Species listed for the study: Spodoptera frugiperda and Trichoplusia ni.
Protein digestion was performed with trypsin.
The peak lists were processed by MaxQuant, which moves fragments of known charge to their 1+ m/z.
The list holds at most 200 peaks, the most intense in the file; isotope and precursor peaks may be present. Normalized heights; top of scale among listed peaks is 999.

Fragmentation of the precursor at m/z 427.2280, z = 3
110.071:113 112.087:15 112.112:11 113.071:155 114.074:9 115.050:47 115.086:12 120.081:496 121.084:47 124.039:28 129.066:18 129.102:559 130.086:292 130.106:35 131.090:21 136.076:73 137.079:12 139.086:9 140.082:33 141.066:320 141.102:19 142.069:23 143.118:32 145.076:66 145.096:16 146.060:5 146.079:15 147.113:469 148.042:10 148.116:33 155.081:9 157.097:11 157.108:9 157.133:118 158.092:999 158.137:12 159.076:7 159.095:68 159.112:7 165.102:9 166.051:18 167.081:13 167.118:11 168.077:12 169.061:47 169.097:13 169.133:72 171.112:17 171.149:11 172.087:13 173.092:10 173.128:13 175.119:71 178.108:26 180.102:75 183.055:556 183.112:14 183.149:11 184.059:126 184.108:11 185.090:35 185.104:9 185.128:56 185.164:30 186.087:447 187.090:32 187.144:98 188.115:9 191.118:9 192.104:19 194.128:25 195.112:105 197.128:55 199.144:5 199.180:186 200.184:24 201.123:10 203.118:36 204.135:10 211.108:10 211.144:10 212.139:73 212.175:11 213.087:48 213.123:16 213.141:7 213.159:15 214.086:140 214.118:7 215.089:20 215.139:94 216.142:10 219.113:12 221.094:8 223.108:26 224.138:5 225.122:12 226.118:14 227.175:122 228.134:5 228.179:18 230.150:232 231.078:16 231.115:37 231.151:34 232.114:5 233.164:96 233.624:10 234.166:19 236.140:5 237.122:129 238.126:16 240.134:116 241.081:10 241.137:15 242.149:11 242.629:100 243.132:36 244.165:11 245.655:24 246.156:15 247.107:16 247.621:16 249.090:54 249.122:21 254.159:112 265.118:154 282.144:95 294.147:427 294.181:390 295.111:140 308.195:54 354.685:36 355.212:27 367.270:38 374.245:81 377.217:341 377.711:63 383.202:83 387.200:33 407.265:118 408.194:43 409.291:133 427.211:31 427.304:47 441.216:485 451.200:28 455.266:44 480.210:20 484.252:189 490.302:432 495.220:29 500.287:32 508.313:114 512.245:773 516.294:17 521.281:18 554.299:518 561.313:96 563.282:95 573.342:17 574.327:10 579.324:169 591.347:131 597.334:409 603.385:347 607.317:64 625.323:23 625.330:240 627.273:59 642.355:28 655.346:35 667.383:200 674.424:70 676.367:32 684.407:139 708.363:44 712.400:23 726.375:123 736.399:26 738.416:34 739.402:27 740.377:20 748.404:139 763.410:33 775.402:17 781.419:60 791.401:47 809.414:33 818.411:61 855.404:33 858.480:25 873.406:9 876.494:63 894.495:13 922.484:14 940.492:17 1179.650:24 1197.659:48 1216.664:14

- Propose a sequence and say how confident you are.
  PREEIM(ox)TLFK
Estimated probability: 0.99
Other contenders: none found

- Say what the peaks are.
  - Imm-R-17, 112.087
- Imm-F, 120.081
- Imm-F 13C, 121.084
- y1-18, 129.102
- y1-17, 130.086
- y1-18 13C, 130.106
- y1-17 13C, 131.090
- y1, 147.113
- y1 13C, 148.116
- b3^2, 192.104
- y3^2, 204.135
- y4-18^2, 245.655
- y4-18^2 13C, 246.156
- b4-18^2, 247.621
- b2, 254.159
- y2, 294.181
- a3, 355.212
- b3, 383.202
- y3, 407.265
- a4, 484.252
- y4-18, 490.302
- b4-17, 495.220
- y4, 508.313
- b4, 512.245
- y5-64, 591.347
- a5, 597.334
- b5-18, 607.317
- b5, 625.330
- y5, 655.346
- b6-64, 708.363
- b7-64, 809.414
- b7-18, 855.404
- b7, 873.406